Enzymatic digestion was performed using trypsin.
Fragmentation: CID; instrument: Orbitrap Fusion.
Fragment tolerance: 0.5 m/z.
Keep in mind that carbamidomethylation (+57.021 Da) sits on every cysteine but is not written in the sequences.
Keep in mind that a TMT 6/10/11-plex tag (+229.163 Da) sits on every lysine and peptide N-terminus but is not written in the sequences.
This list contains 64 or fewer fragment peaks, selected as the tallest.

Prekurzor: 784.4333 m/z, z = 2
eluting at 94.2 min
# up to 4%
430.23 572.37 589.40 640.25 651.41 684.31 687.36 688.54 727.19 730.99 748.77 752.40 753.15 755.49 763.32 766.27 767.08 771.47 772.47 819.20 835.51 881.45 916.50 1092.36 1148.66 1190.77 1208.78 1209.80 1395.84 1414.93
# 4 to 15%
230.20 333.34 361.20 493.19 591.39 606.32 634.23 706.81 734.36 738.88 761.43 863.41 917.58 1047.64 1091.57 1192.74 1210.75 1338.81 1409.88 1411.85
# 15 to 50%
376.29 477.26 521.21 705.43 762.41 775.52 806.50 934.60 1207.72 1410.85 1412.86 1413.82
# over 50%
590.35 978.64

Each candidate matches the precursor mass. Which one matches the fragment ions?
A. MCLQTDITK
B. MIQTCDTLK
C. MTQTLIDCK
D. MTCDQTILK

A, i.e. MCLQTDITK.

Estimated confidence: secure
What each peak is: 376.29 -> y(1), 477.26 -> y(2), 590.35 -> y(3), 705.43 -> y(4), 806.50 -> y(5), 934.60 -> y(6), 1047.64 -> y(7), 1207.72 -> y(8), 361.20 -> b(1), 521.21 -> b(2), 634.23 -> b(3), 762.41 -> b(4), 863.41 -> b(5), 978.64 -> b(6), 1091.57 -> b(7), 1192.74 -> b(8), 572.37 -> y(3)-H2O, 688.54 -> y(4)-NH3, 916.50 -> y(6)-H2O, 917.58 -> y(6)-NH3, 1190.77 -> y(8)-NH3, 333.34 -> a(1), 493.19 -> a(2), 606.32 -> a(3), 734.36 -> a(4), 775.52 -> precursor-H2O^2, 591.39 -> y(3)+i, 763.32 -> b(4)+i, 1208.78 -> y(8)+i